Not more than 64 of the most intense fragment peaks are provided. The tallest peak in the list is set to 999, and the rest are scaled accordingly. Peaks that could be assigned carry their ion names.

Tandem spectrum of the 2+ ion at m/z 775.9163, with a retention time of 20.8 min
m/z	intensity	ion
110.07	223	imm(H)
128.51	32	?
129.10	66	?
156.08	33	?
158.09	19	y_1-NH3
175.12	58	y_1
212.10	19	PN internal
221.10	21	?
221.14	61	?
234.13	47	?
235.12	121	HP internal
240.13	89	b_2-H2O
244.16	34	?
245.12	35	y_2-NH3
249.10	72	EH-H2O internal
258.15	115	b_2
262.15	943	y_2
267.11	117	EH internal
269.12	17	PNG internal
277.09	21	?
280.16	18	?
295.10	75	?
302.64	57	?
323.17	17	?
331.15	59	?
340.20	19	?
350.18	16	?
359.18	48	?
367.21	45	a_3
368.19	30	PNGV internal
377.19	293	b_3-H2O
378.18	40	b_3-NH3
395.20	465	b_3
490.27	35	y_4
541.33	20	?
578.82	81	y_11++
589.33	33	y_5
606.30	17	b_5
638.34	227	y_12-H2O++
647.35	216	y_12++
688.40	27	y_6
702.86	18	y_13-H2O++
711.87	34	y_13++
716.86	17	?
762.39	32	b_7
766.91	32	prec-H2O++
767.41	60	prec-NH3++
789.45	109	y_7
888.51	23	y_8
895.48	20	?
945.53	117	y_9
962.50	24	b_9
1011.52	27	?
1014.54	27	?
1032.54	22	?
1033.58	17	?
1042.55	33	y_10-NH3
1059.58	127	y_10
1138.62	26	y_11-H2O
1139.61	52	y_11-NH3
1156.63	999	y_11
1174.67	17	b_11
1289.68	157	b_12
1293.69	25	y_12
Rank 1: KEHPNGVTVVLDSR
Probability: 99%
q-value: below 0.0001
Source protein: Synaptic vesicle membrane protein VAT 1 (EmuJ_000935200, A0A068YH49)
Residues: 260-273

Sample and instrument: This sample is of Echinococcus multilocularis origin. Sample conditions: material: metacestode vesicle tissue; method: nanoLC C18, Q Exactive, data-dependent label-free. Protease used: trypsin. Method used for fragmentation: HCD.